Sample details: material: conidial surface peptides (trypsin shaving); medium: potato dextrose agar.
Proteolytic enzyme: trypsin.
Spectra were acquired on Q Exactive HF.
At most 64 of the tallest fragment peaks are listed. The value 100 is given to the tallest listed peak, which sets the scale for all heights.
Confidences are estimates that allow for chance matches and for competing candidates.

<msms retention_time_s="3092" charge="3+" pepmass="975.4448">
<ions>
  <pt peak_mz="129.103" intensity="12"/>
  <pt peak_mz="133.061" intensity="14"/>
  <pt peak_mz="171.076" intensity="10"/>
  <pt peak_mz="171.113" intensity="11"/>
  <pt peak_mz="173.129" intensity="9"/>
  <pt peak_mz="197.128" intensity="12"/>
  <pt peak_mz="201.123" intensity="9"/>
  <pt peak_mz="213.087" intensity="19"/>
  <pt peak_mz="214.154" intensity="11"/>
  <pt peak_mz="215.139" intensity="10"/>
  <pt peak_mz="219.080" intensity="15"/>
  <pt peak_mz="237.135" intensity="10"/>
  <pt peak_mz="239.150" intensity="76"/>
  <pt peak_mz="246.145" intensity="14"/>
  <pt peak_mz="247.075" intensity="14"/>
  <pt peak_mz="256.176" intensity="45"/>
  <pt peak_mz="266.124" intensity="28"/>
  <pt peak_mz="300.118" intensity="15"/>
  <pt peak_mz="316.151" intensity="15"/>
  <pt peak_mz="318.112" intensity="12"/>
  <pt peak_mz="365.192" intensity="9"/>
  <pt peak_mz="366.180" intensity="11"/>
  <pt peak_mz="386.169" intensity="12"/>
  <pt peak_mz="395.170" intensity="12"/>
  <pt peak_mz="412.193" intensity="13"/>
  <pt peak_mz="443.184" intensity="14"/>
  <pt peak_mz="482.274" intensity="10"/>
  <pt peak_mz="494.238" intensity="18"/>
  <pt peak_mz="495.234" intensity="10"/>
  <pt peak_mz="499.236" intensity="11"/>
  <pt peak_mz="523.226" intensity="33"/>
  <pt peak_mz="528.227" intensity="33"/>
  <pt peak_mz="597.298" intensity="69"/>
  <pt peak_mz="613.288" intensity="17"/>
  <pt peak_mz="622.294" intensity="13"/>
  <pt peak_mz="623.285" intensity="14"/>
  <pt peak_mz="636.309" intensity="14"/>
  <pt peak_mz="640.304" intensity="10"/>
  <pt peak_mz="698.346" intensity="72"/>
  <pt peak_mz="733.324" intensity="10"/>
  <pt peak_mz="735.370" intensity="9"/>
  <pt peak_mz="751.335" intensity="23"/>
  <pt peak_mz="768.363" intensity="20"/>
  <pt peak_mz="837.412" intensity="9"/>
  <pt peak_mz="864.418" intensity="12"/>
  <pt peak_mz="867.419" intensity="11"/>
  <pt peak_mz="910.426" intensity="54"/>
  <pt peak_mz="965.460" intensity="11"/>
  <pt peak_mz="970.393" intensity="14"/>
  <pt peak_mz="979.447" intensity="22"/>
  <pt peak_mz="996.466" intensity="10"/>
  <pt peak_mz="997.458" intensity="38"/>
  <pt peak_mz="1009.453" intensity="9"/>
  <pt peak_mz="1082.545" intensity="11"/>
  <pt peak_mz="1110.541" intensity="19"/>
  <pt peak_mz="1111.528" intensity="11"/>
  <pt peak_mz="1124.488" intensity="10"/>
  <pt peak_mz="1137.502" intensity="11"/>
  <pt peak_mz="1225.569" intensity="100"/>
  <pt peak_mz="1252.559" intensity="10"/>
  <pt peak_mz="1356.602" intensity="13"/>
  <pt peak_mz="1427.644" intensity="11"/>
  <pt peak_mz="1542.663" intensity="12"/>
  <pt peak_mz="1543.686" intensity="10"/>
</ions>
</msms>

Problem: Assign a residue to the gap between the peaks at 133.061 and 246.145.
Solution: Taking the difference yields 113.084, in agreement with leucine or isoleucine (L/I), residue mass 113.084.

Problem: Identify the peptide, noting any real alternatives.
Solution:
  VRPEDTPDSLDMADGDTLEVHQEQIGG (0.95)

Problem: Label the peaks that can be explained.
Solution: {"y2": 133.061, "internal IG": 171.113, "internal SL-28": 173.129, "internal TL-18": 197.128, "internal SL": 201.123, "internal PD": 213.087, "internal TL": 215.139, "internal DM-28": 219.080, "internal VH": 237.135, "b2-17": 239.150, "y3": 246.145, "internal DM": 247.075, "b2": 256.176, "internal HQ": 266.124, "internal PDS": 300.118, "internal DSL": 316.151, "internal DMA": 318.112, "internal VHQ": 365.192, "internal QEQ": 386.169, "internal HQE": 395.170, "b4": 482.274, "internal EVHQ": 494.238, "b9^2": 499.236, "internal HQEQ": 523.226, "internal PDSLD": 528.227, "b5": 597.298, "b11^2": 613.288, "b6": 698.346, "y7-17": 751.335, "y7": 768.363, "b8": 910.426, "b9-18": 979.447, "y9": 996.466, "b9": 997.458, "a10": 1082.545, "b10": 1110.541, "b11": 1225.569, "b12": 1356.602, "b13": 1427.644, "b14": 1542.663}